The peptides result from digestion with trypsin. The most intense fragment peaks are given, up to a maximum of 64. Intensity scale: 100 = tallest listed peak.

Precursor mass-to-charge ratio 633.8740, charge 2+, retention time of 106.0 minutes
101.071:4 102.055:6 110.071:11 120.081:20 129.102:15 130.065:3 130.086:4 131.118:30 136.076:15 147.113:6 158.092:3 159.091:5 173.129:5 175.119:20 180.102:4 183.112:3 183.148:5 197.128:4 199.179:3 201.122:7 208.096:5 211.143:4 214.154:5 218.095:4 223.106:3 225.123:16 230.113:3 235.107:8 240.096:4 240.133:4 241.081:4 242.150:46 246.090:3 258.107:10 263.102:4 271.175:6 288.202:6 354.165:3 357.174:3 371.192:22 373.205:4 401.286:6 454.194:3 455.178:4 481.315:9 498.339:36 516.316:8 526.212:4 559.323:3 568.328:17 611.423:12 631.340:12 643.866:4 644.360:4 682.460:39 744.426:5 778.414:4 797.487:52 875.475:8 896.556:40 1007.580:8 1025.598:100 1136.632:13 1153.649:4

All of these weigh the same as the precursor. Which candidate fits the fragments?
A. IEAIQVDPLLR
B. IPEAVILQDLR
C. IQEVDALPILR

Candidate C, IQEVDALPILR.

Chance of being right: 0.99
Assigned peaks: 1025.598 y9, 797.487 y7, 242.150 b2, 896.556 y8, 682.460 y6, 498.339 y4, 371.192 b3, 175.119 y1, 568.328 y10-18^2+, 225.123 b2-17, 1136.632 y10-17, 611.423 y5, 258.107 int. QE, 481.315 y4-17, 1007.580 y9-18, 102.055 immonium E, 288.202 y2, 401.286 y3, 271.175 y2-17, 183.148 int. LP-28, 214.154 a2, 211.143 int. LP, 240.096 int. QE-18, 1153.649 y10, 101.071 immonium Q, 357.174 int. QEV, 158.092 y1-17, 230.113 int. QE-28, 354.165 b3-17